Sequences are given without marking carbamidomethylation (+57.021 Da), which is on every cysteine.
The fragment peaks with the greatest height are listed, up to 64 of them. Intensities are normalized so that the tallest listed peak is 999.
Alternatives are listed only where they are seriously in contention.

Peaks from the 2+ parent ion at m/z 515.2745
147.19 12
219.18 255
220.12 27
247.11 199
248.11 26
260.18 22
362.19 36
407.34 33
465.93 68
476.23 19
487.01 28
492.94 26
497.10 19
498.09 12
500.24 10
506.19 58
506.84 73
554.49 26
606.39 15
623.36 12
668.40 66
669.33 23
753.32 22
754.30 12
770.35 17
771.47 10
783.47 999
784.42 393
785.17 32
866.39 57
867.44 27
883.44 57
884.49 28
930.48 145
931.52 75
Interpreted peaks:
147.19  y1
260.18  y2
407.34  y3
554.49  y4
668.40  y5
783.47  y6
930.48  y7
465.93  y7++
247.11  b2
362.19  b3
476.23  b4
623.36  b5
770.35  b6
883.44  b7
753.32  b6-NH3
866.39  b7-NH3
219.18  a2
506.19  parent-H2O++
669.33  y5 13C
754.30  b6-NH3 13C
771.47  b6 13C
784.42  y6 13C
867.44  b7-NH3 13C
884.49  b7 13C
931.52  y7 13C
Ranking:
#1 VFDNFFIK, 0.99
Chemical formula: C52H72N10O12
Calculated mass: 1028.5331 Da
Precursor mass error: +1.3 ppm
Bonds covered: 7 of 7
Specificity: one end was not made by the enzyme

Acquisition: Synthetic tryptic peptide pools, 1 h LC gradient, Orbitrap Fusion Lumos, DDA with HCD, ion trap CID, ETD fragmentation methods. Sample conditions: run type: standard; material: synthetic tryptic peptide pool. Precursors were fragmented using CID. Fragment masses are of low resolution, good to about 0.5 m/z. The peptides are synthetic standards.